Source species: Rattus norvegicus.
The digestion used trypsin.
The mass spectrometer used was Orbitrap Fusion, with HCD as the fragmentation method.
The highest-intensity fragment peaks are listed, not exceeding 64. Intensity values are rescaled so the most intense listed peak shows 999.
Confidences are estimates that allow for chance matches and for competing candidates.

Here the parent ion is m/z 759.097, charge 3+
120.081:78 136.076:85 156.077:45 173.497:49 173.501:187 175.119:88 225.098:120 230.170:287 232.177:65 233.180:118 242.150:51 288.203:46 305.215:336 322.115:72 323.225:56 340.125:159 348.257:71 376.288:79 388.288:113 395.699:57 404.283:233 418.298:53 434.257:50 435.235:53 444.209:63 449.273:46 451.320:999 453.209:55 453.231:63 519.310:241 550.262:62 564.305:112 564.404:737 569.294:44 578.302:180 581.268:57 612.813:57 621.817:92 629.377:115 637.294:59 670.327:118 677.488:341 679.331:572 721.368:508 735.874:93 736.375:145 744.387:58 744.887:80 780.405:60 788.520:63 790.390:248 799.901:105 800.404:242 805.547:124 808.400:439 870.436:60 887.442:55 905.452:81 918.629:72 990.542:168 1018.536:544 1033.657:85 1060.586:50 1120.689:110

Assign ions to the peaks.
* 451.320 = y1 +K[+304.2071]
* 564.404 = y2 +L
* 677.488 = y3 +I
* 805.547 = y4 +Q
* 918.629 = y5 +L
* 1033.657 = y6 +D
* 1120.689 = y7 +S
* 629.377 = y8^2 +H
* 404.283 = b1 +[+304.2071]-V
* 519.310 = b2 +D
* 721.368 = b4 +SD
* 808.400 = b5 +S
* 905.452 = b6 +P
* 1018.536 = b7 +L
* 578.302 = b8^2 +H
* 621.817 = b9^2 +S
* 679.331 = b10^2 +D
* 735.874 = b11^2 +L
* 799.901 = b12^2 +Q
* 788.520 = y4-17
* 790.390 = b5-18
* 887.442 = b6-18
* 569.294 = b8-18^2
* 612.813 = b9-18^2
* 670.327 = b10-18^2
* 376.288 = a1
* 780.405 = a5
* 990.542 = a7
* 225.098 = internal-HS
* 242.150 = internal-LQ
* 322.115 = internal-HSD-18
* 340.125 = internal-HSD
* 435.235 = internal-SPLH
* 444.209 = internal-SDLQ
* 453.209 = internal-LHSD
* 550.262 = internal-PLHSD
* 305.215 = intact tag
* 736.375 = b11^2+i

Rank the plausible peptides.
1. [+304.2071]-VDSDSPLHSDLQILK[+304.2071]	99%